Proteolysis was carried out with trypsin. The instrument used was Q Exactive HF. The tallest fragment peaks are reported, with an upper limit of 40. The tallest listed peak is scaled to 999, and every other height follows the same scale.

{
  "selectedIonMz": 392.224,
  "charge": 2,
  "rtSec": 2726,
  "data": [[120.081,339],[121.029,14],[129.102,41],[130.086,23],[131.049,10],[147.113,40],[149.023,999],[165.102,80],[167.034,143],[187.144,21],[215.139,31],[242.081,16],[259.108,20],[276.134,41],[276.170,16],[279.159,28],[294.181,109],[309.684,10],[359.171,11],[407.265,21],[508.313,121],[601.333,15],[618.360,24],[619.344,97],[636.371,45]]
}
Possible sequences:
1. GFATIFK: 50%
2. FGATIFK: 45%
Two adjacent residues could be the other way round.
Marked peaks for the first candidate:
147.113	y1+ +K
294.181	y2+ +F
407.265	y3+ +I
508.313	y4+ +T
276.134	b3+ +GFA
129.102	y1-H2O+
130.086	y1-NH3+
276.170	y2-H2O+
359.171	b4-H2O+
120.081	Imm-F